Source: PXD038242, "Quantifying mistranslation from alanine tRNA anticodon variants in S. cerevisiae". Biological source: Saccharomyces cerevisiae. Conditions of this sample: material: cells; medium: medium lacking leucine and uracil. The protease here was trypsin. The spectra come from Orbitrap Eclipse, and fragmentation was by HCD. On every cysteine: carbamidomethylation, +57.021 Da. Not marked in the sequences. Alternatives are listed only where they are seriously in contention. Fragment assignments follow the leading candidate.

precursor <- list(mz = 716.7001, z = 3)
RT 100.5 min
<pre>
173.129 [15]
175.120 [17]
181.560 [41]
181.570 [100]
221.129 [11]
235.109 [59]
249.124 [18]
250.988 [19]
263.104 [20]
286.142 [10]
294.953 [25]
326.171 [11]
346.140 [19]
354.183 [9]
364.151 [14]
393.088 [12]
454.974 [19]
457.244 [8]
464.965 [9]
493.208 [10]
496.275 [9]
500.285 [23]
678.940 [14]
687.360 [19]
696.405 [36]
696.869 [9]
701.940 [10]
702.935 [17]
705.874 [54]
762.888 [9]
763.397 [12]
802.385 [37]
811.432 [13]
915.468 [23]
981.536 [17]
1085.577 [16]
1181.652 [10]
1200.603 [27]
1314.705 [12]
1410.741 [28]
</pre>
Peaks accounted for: 175.120 is y1, 687.360 is y5, 802.385 is y6, 915.468 is y7, 1085.577 is y8, 1200.603 is y9, 1410.741 is y11, 705.874 is y11^2, 263.104 is b2, 364.151 is b3, 696.869 is y11-H2O^2, 346.140 is b3-H2O, 493.208 is b4-H2O, 235.109 is a2, 221.129 is FT-CO internal, 249.124 is FT internal, 286.142 is DK[Acetyl] internal, 326.171 is PLD internal, 496.275 is PLDK[Acetyl] internal
Suggested sequence: DFTFLNPLDK[Acetyl]IDLDFHR - 99%
Formula: C100H146N24O29
Monoisotopic mass: 2147.0688 Da
Bonds covered: 9 of 16
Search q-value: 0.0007
Protein match: Valine amino-acid permease (BAP3, P41815)
Location: 555-571
Protein's organism: Saccharomyces cerevisiae
Measured neutral mass: 2147.078 Da
Stretches of unproven order: D1-F2, F4-N6, P7-L8, L13-H16